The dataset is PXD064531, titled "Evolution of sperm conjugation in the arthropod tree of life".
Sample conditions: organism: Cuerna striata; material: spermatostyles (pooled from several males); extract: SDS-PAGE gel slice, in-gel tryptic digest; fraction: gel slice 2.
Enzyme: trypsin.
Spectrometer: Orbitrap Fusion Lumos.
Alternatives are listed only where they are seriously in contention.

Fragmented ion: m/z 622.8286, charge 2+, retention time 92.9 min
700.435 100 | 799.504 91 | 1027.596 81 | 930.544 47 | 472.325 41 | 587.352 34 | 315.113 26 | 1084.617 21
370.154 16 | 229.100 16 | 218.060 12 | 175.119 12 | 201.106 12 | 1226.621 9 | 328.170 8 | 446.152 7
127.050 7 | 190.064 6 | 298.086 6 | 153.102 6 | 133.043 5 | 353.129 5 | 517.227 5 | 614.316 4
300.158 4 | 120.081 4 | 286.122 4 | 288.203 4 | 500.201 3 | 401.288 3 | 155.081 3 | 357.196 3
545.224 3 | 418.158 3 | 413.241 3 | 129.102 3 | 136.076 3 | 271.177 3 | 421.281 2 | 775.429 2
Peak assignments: y1 (175.119) | y2 (288.203) | y3 (401.288) | y4 (472.325) | y5 (587.352) | y6 (700.435) | y7 (799.504) | y8 (930.544) | y9 (1027.596) | y10 (1084.617) | b2 (218.060) | b3 (315.113) | b4 (446.152) | b5 (545.224) | y2-NH3 (271.177) | a1 (133.043) | a2 (190.064) | a4 (418.158) | a5 (517.227) | precursor-NH3++ (614.316) | int(GP) (155.081) | int(PM-CO) (201.106) | int(PM) (229.100) | int(GPM) (286.122) | int(LDA) (300.158) | int(PMV) (328.170) | int(LDAL) (413.241)
Candidate: C[Carbamidomethyl]GPMVLDALIR
Confidence in the match: confident
PTMs: carbamidomethylation on C1
Formula: C53H93N15O15S2
Theoretical neutral mass: 1243.6417 Da
Mass error: +0.8 ppm
Explained intensity: 89%
Bonds covered: 10 of 10
Precursor neutral mass: 1243.643 Da